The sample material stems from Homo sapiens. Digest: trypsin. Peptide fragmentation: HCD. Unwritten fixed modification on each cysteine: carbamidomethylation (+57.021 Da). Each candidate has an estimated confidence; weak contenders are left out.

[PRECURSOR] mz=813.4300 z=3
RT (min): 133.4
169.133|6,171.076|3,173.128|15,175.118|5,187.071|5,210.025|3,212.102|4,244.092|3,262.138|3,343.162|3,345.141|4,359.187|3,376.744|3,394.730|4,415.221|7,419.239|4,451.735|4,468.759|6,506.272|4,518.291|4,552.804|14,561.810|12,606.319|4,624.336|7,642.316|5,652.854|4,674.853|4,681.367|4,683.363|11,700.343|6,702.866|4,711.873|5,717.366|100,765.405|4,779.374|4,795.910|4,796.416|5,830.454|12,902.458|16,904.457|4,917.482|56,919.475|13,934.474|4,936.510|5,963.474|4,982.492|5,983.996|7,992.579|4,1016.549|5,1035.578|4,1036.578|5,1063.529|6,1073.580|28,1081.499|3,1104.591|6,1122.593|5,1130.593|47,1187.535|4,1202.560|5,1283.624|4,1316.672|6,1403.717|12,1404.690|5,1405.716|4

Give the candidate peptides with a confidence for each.
(+43.01)-KPVKHTAMVSWGGVSIPNSPFR, probability 0.99

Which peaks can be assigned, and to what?
717.37 → y6
917.48 → y8
1130.59 → y11
1073.58 → y10
552.80 → b10-H2O^2+
919.48 → b8-NH3
1403.72 → y13
830.45 → y7
561.81 → b10^2+
683.36 → b12^2+
468.76 → b8^2+
700.34 → y6-NH3
1316.67 → y12
1104.59 → b10-H2O
1036.58 → b9 iso1
936.51 → b8
711.87 → b13^2+
1016.55 → y9
796.42 → b15-NH3^2+
175.12 → y1
1122.59 → b10
506.27 → y4
1035.58 → b9
1405.72 → b13-NH3
795.91 → b15-H2O^2+
702.87 → b13-H2O^2+
212.10 → int. PN
518.29 → b9^2+
419.24 → y3
963.47 → y18-NH3^2+
674.85 → b12-NH3^2+
394.73 → b7-NH3^2+
359.19 → y6^2+

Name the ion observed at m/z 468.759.
The peak at m/z 468.759 is assigned to b8^2+, which represents the first 8 residues (KPVKHTAM), charge 2+.

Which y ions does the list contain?
y1, y3, y4, y6, y7, y8, y9, y10, y11, y12 and y13.

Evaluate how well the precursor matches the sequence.
m/z (calc) = 813.4302; error = -0.3 ppm.